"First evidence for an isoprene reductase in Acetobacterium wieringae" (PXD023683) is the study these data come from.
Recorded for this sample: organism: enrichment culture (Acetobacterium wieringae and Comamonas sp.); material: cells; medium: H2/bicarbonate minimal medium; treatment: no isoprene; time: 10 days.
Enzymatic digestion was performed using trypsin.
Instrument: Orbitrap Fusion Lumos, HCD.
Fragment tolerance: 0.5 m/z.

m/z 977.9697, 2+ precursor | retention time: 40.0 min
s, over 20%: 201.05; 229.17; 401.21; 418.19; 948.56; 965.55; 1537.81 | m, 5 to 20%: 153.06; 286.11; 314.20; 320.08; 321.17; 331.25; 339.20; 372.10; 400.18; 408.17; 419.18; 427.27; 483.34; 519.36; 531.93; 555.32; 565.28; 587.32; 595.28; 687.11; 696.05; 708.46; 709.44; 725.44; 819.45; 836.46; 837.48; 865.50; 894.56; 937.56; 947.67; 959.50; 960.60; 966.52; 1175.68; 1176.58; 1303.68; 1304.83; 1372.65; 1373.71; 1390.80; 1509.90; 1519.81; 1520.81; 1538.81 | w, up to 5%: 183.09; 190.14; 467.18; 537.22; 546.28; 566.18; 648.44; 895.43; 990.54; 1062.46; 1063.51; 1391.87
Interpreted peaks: 190.14 is y2; 321.17 is y3; 418.19 is y4; 565.28 is y5; 990.54 is y9; 595.28 is b5; 708.46 is b6; 836.46 is b7; 965.55 is b8; 483.34 is b8++; 1062.46 is b9; 531.93 is b9++; 1175.68 is b10; 1303.68 is b11; 1390.80 is b12; 1537.81 is b13; 400.18 is y4-H2O; 401.21 is y4-NH3; 819.45 is b7-NH3; 948.56 is b8-NH3; 1372.65 is b12-H2O; 1373.71 is b12-NH3; 1519.81 is b13-H2O; 937.56 is a8; 1509.90 is a13; 419.18 is y4 isotope; 566.18 is y5 isotope; 709.44 is b6 isotope; 837.48 is b7 isotope; 966.52 is b8 isotope; 1176.58 is b10 isotope; 1304.83 is b11 isotope; 1391.87 is b12 isotope; 1538.81 is b13 isotope
Suggested sequence: KGDFFLQEPIQSFPMGN
P(correct): 0.99
Molecular formula: C90H131N21O26S
Error: -2.4 ppm
Intensity explained: 66%
Bonds covered: 11 of 16
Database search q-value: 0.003
Cleavage: one end was not made by the enzyme